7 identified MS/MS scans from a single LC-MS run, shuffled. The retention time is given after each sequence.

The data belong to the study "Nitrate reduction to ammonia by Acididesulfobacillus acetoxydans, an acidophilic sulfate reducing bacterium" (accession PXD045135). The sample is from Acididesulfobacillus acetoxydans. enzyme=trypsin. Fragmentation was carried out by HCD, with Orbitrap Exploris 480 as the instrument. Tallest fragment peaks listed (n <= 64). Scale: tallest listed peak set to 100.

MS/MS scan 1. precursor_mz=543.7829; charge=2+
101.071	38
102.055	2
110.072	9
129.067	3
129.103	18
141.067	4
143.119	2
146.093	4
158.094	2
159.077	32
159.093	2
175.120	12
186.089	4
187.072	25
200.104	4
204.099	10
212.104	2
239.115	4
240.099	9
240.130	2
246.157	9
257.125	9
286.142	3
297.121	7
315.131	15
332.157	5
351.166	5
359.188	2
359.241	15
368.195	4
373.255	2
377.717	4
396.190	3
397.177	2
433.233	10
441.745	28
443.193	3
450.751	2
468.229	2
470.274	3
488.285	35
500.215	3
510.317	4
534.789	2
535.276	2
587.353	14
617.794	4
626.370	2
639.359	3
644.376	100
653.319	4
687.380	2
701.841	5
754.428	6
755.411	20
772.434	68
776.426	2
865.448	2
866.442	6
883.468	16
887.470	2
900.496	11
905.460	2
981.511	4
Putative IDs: {"DAQQGVELAR": "high"}
Ions assigned: {"immonium Q": 101.07, "immonium E": 102.06, "y1-NH3": 158.09, "a2": 159.08, "y1": 175.12, "QG internal": 186.09, "b2": 187.07, "AQ internal": 200.10, "y2": 246.16, "QQ internal": 257.13, "GVE internal": 286.14, "b3-H2O": 297.12, "b3": 315.13, "y3": 359.24, "y7-H2O++": 377.72, "y8-H2O++": 441.75, "b4": 443.19, "y8++": 450.75, "y4-H2O": 470.27, "y4": 488.29, "b5": 500.22, "y5": 587.35, "y6-H2O": 626.37, "y6": 644.38, "y7-H2O": 754.43, "y7-NH3": 755.41, "y7": 772.43, "y8-NH3": 883.47, "y8": 900.50}
Another precursor seems to contribute: TKVLKDHEPEHPAAEEEHEHVVR/5 at m/z 544.08, with y3 373.26, y4 510.32, y5 639.36, y7 905.46
Retention time: 11.6 min

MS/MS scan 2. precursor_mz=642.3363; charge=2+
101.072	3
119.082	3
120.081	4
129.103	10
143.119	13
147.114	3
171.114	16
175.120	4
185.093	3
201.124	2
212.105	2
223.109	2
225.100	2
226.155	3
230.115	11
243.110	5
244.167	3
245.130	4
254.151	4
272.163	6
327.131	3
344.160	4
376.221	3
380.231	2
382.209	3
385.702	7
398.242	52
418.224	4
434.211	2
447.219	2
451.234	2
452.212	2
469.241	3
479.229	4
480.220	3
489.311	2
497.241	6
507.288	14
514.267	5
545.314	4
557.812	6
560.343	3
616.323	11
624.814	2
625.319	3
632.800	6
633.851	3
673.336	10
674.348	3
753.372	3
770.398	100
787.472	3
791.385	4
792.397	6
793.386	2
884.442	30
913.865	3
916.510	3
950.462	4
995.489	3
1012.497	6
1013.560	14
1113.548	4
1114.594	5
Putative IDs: {"GLTQNPGPTGWR": "high"}
Ions assigned: {"immonium Q": 101.07, "a2": 143.12, "b2": 171.11, "y1": 175.12, "NP internal": 212.11, "TQ internal": 230.12, "QN internal": 243.11, "a3": 244.17, "b3-H2O": 254.15, "b3": 272.16, "TQN internal": 344.16, "b4-H2O": 382.21, "y7++": 385.70, "y3": 418.22, "y8-NH3++": 434.21, "b5-NH3": 497.24, "b5": 514.27, "y5": 616.32, "y6": 673.34, "y7-NH3": 753.37, "y7": 770.40, "y8": 884.44, "y9": 1012.50, "y10": 1113.55}
Another precursor seems to contribute: AVTPENLAITQK/2 at m/z 642.86, with y1 147.11, y3 376.22, y5 560.34, y7 787.47, y8 916.51
Retention time: 18.2 min

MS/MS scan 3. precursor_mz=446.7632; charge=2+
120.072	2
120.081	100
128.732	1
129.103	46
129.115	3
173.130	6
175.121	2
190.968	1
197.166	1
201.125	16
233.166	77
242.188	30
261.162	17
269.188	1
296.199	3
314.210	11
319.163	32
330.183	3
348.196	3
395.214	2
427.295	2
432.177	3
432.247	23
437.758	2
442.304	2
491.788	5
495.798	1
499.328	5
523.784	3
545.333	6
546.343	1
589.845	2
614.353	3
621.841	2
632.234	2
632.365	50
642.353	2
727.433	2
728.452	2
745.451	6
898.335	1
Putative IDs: {"FLSILKGD": "high"}
Ions assigned: {"immonium F": 120.08, "LS-CO internal": 173.13, "LS internal": 201.13, "a2": 233.17, "LK internal": 242.19, "b2": 261.16, "LSI-H2O internal": 296.20, "LSI internal": 314.21, "y3": 319.16, "b3-H2O": 330.18, "b3": 348.20, "LSIL internal": 427.30, "y4": 432.25, "precursor-H2O++": 437.76, "SILK internal": 442.30, "y5": 545.33, "y6-H2O": 614.35, "y6": 632.37, "y7-H2O": 727.43, "y7": 745.45}
Retention time: 26.8 min

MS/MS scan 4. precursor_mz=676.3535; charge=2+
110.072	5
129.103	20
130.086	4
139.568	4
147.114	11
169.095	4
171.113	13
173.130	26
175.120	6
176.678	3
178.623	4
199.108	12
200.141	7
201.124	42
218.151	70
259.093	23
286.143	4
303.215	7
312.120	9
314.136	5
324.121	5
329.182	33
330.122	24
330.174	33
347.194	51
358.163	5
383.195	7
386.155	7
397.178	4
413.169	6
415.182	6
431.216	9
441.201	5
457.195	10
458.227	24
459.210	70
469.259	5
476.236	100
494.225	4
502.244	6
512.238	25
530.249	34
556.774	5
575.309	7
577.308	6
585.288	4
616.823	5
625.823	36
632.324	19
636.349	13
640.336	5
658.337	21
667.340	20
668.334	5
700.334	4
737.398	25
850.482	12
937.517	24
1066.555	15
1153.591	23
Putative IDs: {"TPSESLTGFEKR": "high"}
Ions assigned: {"a2": 171.11, "y1": 175.12, "b2": 199.11, "b3": 286.14, "y2": 303.22, "PSE internal": 314.14, "b4-H2O": 397.18, "b4": 415.18, "ESLT internal": 431.22, "y8++": 469.26, "y10++": 577.31, "y11-H2O++": 616.82, "y11++": 625.82, "y5": 636.35, "precursor-H2O++": 667.34, "y6": 737.40, "y7": 850.48, "y8": 937.52, "y9": 1066.56, "y10": 1153.59}
Retention time: 15.0 min

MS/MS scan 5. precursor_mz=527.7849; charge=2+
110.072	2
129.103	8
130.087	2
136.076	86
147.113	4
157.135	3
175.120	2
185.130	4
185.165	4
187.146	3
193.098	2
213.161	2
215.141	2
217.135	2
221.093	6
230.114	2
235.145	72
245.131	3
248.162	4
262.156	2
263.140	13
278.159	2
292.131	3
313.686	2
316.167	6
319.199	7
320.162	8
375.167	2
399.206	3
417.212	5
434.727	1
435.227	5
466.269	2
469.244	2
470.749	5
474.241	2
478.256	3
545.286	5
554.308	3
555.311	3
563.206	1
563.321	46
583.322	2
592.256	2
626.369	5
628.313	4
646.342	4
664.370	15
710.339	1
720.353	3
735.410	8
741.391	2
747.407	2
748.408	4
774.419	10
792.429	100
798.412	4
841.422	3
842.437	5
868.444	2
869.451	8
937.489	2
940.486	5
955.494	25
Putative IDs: {"VYGATPFATK": "high"}
Ions assigned: {"y1-H2O": 129.10, "y1-NH3": 130.09, "immonium Y": 136.08, "y1": 147.11, "YG-CO internal": 193.10, "YG internal": 221.09, "GAT internal": 230.11, "a2": 235.15, "b2-H2O": 245.13, "y2": 248.16, "b2": 263.14, "YGA internal": 292.13, "PFA internal": 316.17, "y3": 319.20, "b3": 320.16, "y4": 466.27, "y9-H2O++": 469.24, "b5-H2O": 474.24, "y9++": 478.26, "y5": 563.32, "y6": 664.37, "y7": 735.41, "y8-H2O": 774.42, "y8": 792.43, "y9-H2O": 937.49, "y9": 955.49}
Retention time: 17.1 min

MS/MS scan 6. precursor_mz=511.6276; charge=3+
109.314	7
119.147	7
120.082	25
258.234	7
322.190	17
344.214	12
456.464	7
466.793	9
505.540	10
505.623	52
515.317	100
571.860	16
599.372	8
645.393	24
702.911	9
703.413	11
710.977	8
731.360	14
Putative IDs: {"QDFLPLIVREFR": "high"}
Ions assigned: {"immonium F": 120.08, "y2": 322.19, "y7++": 466.79, "precursor-H2O+++": 505.62, "y8++": 515.32, "y9++": 571.86, "y10++": 645.39, "y11++": 702.91, "y11++ 13C": 703.41}
Retention time: 38.7 min

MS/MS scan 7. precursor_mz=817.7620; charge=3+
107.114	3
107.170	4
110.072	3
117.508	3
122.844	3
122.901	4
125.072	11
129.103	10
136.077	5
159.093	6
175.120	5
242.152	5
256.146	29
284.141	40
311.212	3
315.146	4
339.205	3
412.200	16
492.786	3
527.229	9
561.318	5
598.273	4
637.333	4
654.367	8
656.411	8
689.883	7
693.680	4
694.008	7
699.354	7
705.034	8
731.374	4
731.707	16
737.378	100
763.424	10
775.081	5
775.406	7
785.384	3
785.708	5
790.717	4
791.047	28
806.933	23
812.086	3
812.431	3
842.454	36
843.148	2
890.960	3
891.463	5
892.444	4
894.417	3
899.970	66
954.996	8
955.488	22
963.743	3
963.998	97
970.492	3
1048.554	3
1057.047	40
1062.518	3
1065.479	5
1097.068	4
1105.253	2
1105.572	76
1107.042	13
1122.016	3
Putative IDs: {"AGIPWQDASFASVHGRDLASLPR": "high"}
Ions assigned: {"immonium H": 110.07, "immonium W": 159.09, "y1": 175.12, "b3": 242.15, "PW-CO internal": 256.15, "PW internal": 284.14, "a4": 311.21, "WQ internal": 315.15, "b4": 339.21, "PWQ internal": 412.20, "y9++": 492.79, "PWQD internal": 527.23, "y10++": 561.32, "y12++": 654.37, "y6": 656.41, "y13++": 689.88, "y20+++": 737.38, "y14++": 763.42, "y21+++": 775.08, "y15++": 806.93, "precursor-NH3+++": 812.09, "y16++": 842.45, "y17-H2O++": 890.96, "y17-NH3++": 891.46, "y17++": 899.97, "y18-H2O++": 955.00, "y18-NH3++": 955.49, "y18++": 964.00, "y19++": 1057.05, "y20++": 1105.57}
Retention time: 29.2 min